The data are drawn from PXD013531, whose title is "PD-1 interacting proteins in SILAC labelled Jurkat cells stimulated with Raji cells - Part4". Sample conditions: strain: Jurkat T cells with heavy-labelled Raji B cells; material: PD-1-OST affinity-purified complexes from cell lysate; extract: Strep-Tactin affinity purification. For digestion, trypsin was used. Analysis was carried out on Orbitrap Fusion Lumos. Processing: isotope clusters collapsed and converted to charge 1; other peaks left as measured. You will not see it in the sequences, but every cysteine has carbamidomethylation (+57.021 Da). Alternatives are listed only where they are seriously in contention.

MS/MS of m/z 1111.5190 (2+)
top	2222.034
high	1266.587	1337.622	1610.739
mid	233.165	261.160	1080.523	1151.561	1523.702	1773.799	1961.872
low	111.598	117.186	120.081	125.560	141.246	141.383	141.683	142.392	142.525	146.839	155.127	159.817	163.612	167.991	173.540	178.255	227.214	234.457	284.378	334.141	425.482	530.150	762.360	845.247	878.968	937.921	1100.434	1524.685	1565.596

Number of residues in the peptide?
Peptide length = 18 residues.

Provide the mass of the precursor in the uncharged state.
A neutral mass of 2221.023 Da follows from (m/z − 1.00728) × 2.

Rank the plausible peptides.
FISTYSWADAEEEK[Label:13C(6)15N(2)]CELK[Label:13C(6)15N(2)]
Est. probability: 0.99

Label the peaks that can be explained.
120.081 is imm F | 155.127 is y1+ | 233.165 is a2+ | 261.160 is b2+ | 762.360 is y12++ | 937.921 is y15++ | 1080.523 is y8+ | 1151.561 is y9+ | 1266.587 is y10+ | 1337.622 is y11+ | 1523.702 is y12+ | 1610.739 is y13+ | 1773.799 is y14+ | 1961.872 is y16+ | 2222.034 is precursor+

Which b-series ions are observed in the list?
b2.

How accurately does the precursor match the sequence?
The m/z should be 1111.5183 in theory, so the error is +0.7 ppm.